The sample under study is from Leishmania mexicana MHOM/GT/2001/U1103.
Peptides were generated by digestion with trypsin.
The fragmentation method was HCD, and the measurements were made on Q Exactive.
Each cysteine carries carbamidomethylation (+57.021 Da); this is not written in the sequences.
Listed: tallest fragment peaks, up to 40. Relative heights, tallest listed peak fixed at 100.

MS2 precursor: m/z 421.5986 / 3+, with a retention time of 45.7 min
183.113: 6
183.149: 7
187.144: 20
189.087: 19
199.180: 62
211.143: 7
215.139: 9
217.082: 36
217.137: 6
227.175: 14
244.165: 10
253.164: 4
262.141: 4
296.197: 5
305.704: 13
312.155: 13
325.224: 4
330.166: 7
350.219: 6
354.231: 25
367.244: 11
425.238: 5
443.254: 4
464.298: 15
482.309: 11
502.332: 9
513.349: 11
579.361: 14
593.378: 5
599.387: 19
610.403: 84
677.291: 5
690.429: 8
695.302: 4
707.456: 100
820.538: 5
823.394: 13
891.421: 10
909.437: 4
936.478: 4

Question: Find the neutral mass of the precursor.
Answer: 1261.774 Da, where the mass equals 3 times (m/z − 1.00728).

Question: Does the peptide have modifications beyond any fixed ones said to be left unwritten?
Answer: None to report.

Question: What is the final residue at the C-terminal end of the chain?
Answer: The residue is lysine (K).

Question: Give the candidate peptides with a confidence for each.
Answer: LLSEIPPLRPK, probability 99%

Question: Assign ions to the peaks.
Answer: 707.456 y6, 610.403 y5, 199.180 a2, 217.082 SE internal, 354.231 y6++, 189.087 SE-CO internal, 464.298 PPLR internal, 227.175 b2, 312.155 LSE-H2O internal, 305.704 y5++, 513.349 y4, 367.244 PLR internal, 244.165 y2, 690.429 y6-NH3, 183.149 IP-CO internal, 330.166 LSE internal, 211.143 IP internal, 296.197 b3-H2O, 425.238 b4-H2O, 820.538 y7, 593.378 y5-NH3, 443.254 b4

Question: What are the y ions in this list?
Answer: y2, y4, y5, y6 and y7.

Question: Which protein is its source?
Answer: U-box domain protein (LMXM_08_29_0780, E9AM00), residues 476 to 486.